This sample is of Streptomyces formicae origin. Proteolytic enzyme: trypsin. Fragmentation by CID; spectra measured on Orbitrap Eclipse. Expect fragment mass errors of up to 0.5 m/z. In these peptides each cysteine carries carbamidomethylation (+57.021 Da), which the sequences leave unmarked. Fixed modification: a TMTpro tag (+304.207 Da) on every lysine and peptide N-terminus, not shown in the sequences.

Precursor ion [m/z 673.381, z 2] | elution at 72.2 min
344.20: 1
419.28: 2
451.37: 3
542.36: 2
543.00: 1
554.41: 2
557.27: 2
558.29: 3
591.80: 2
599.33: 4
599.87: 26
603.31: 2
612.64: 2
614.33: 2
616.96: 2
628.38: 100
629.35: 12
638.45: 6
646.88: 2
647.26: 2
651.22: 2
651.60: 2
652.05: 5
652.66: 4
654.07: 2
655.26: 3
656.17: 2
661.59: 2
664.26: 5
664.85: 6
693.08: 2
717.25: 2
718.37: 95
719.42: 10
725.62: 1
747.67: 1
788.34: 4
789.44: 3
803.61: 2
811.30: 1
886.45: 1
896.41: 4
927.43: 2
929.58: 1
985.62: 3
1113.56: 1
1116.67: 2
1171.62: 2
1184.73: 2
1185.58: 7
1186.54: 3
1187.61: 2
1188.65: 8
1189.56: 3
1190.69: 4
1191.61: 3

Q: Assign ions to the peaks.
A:
* 419.28 = b1
* 603.31 = b3
* 628.38 = y5
* 629.35 = y5 isotope
* 718.37 = b4
* 719.42 = b4 isotope
* 927.43 = y8
* 985.62 = b7

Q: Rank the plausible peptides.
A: NALDPAVWR, 98%

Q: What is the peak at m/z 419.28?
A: What appears at m/z 419.28 is b1, namely the first residue (N), charge 1+.

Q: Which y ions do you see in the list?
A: y5 and y8.